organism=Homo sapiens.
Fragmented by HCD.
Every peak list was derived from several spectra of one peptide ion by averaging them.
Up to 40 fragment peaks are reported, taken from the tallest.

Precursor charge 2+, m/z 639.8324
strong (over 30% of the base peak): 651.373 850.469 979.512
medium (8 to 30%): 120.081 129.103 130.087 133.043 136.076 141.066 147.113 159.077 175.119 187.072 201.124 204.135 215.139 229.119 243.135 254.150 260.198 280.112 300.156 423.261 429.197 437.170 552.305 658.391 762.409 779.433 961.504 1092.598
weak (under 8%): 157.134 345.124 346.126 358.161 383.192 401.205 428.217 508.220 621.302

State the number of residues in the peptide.
11 residues in total.

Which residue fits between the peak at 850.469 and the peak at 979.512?
They sit 129.043 apart, and that matches glutamate (E) (residue mass 129.043).

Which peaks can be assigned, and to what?
147.113 is y1+ +K; 260.198 is y2+ +L; 423.261 is y3+ +Y; 552.305 is y4+ +E; 651.373 is y5+ +V; 779.433 is y6+ +Q; 850.469 is y7+ +A; 979.512 is y8+ +E; 1092.598 is y9+ +L; 187.072 is b2+ +AD; 300.156 is b3+ +L; 429.197 is b4+ +E; 129.103 is y1-H2O+; 130.087 is y1-NH3+; 762.409 is y6-NH3+; 961.504 is y8-H2O+; 159.077 is a2+; 401.205 is a4+; 201.124 is internal DL-CO; 215.139 is internal LE-CO; 229.119 is internal DL; 243.135 is internal LE; 358.161 is internal DLE; 428.217 is internal EAQV; 136.076 is imm(Y)

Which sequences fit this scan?
ADLEAQVEYLK - near certain

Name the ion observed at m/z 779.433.
What appears at m/z 779.433 is y6+, namely the last 6 residues (QVEYLK), charge 1+.

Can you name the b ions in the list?
b2, b3 and b4.

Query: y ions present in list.
y1, y2, y3, y4, y5, y6, y7, y8 and y9.